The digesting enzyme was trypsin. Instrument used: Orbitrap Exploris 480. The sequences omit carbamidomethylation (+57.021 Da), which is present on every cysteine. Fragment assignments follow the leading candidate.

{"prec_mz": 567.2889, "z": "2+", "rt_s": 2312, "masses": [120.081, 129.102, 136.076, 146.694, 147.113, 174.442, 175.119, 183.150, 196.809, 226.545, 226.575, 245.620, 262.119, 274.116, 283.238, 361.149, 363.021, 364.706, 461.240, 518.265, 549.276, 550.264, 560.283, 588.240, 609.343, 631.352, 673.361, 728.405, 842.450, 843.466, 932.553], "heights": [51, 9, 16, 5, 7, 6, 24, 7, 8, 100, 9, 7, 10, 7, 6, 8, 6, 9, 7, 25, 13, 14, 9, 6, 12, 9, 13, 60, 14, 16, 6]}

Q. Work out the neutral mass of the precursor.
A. 1132.563 Da, which is the difference m/z − 1.00728 multiplied by 2.

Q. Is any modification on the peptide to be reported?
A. No, none.

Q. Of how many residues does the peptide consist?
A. Number of residues: 11.

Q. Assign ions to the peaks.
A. 175.119 -> y1, 461.240 -> y4, 518.265 -> y5, 631.352 -> y6, 728.405 -> y7, 364.706 -> y7^2, 842.450 -> y8, 274.116 -> b3-H2O, 262.119 -> internal FN, 120.081 -> imm F

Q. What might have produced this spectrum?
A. GSFNPLGAQSR
Chance of being right: 99%

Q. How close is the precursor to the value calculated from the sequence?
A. Against the calculated m/z of 567.2885, the error is +0.6 ppm.